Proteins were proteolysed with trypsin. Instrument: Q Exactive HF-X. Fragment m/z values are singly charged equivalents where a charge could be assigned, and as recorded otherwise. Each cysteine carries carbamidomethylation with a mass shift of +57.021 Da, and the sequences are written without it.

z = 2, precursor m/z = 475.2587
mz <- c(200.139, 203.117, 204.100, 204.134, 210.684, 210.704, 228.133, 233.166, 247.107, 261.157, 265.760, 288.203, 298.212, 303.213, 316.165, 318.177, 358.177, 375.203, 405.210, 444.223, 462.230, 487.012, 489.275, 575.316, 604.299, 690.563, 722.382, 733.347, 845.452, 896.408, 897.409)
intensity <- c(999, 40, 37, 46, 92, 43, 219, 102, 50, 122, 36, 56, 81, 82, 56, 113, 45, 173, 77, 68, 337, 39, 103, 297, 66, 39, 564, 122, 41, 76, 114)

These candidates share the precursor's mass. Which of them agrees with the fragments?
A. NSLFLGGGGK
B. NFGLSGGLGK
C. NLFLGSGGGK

Select C (NLFLGSGGGK).

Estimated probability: 99%
Identified fragments: 200.139 = a(2); 204.134 = y(2); 228.133 = b(2); 261.157 = y(3); 318.177 = y(4); 358.177 = b(3)-17; 375.203 = b(3); 405.210 = y(5); 444.223 = y(6)-18; 462.230 = y(6); 575.316 = y(7); 722.382 = y(8)